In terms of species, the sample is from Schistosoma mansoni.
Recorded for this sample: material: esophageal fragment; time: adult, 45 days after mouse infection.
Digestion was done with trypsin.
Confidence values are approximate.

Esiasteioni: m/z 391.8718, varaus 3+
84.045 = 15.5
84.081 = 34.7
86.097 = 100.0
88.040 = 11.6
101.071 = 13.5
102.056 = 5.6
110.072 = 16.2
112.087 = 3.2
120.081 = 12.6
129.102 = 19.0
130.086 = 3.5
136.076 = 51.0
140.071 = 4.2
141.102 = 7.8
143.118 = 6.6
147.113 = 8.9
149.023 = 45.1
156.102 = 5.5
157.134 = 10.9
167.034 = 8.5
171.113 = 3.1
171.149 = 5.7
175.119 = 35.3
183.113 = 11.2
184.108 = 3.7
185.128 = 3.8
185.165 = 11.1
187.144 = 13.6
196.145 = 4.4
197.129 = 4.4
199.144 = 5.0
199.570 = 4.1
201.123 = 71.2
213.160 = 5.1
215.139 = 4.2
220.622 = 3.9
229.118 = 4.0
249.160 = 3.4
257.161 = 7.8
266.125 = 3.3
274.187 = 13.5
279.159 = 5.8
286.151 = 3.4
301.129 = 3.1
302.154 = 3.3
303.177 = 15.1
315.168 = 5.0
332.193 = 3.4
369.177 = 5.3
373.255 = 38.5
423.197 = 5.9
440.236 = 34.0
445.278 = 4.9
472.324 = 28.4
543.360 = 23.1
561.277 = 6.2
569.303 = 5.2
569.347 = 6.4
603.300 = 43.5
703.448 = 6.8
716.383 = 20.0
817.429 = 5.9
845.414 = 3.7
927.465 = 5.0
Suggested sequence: DLQTLYHQR [very high]
Mods: none; Molecular formula: C51H80N16O16; Monoisotopic mass: 1172.5938 Da; Precursor error: -0.2 ppm; Explained intensity: 54%; Bonds covered: 7 of 8; Protein match: Asparagine--tRNA ligase, cytoplasmic (G4LWW1)
Ion assignments:
84.045: Q-NH3 immonium
86.097: L/I immonium
88.040: a1+
101.071: Q immonium
110.072: H immonium
112.087: R-NH3 immonium
136.076: Y immonium
175.119: y1+
187.144: internal-TL-CO
197.129: internal-TL-H2O
201.123: a2+
215.139: internal-TL
220.622: y3++
229.118: b2+
266.125: internal-HQ
286.151: y2-NH3+
301.129: internal-YH
302.154: y4++
303.177: y2+
440.236: y3+
603.300: y4+
716.383: y5+
817.429: y6+
Likely interfering peptide: KKVLYAVVVR, 3+, precursor 392.26. Ions: y2+ 274.187, y3+ 373.255, y4+ 472.324, y5+ 543.360, b6+ 703.448